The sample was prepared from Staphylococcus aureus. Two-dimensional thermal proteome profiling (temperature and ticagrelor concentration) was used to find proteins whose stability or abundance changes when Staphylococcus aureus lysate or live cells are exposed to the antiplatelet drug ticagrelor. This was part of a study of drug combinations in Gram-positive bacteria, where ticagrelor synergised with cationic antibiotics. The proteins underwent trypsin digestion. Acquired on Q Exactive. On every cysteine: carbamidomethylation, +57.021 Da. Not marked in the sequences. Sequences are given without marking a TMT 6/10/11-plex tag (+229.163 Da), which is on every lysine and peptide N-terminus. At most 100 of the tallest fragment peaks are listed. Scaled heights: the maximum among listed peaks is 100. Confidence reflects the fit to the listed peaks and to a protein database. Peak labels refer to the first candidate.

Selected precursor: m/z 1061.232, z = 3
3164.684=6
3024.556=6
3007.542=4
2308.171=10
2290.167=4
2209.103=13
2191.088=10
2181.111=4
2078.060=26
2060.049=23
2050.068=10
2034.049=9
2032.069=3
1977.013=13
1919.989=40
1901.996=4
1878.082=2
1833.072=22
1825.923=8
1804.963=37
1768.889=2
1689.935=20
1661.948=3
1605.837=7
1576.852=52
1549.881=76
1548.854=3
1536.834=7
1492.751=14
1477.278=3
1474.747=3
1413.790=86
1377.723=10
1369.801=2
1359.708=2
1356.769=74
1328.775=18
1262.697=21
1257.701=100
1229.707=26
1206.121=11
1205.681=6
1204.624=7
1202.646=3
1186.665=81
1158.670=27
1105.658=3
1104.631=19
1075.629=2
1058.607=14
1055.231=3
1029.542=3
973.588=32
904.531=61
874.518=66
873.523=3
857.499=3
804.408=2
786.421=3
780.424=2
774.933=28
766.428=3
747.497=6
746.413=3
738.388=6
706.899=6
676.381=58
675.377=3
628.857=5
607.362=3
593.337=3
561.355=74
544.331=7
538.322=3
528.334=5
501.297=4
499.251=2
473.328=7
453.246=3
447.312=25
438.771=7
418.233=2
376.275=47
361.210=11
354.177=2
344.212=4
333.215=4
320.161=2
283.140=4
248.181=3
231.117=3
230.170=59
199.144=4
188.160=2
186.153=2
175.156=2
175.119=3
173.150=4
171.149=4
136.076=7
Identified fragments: 136.076 is imm Y | 171.149 is int(VV-CO) | 199.144 is int(VV) | 230.170 is whole tag | 231.117 is int(MV) | 283.140 is int(PGQ) | 320.161 is int(VGY) | 333.215 is a1 | 354.177 is int(PGQA) | 361.210 is b1 | 376.275 is y1 | 418.233 is b2 | 447.312 is y2 | 453.246 is int(PGQAV) | 501.297 is b5^2 | 544.331 is y3-NH3 | 561.355 is y3 | 676.381 is y4 | 747.497 is a3 | 780.424 is b11-NH3^2 | 857.499 is y6-NH3 | 874.518 is y6 | 904.531 is b4 | 973.588 is y7 | 1055.231 is parent-H2O^3 | 1058.607 is b6 | 1104.631 is y8 | 1158.670 is a7 | 1186.665 is b7 | 1205.681 is y9 | 1229.707 is a8 | 1257.701 is b8 | 1262.697 is y10 | 1328.775 is a9 | 1356.769 is b9 | 1359.708 is y11-H2O | 1377.723 is y11 | 1413.790 is b10 | 1474.747 is y12-H2O | 1492.751 is y12 | 1548.854 is a11 | 1576.852 is b11 | 1605.837 is y13 | 1661.948 is a12 | 1689.935 is b12 | 1768.889 is y14 | 1804.963 is b13 | 1825.923 is y15 | 1901.996 is b14-H2O | 1919.989 is b14 | 1977.013 is b15 | 2050.068 is a16 | 2060.049 is b16-H2O | 2078.060 is b16 | 2181.111 is y19 | 2191.088 is b17-H2O | 2209.103 is b17 | 2290.167 is b18-H2O | 2308.171 is b18
Leading candidate: MGKEPGQAVGYLDDGTMVVVDNAK
Estimated confidence: confident, 99%
Chemical formula: C130[13C]12H232N31[15N]3O43S2; Calculated mass: 3180.6768 Da; Explained intensity: 82%; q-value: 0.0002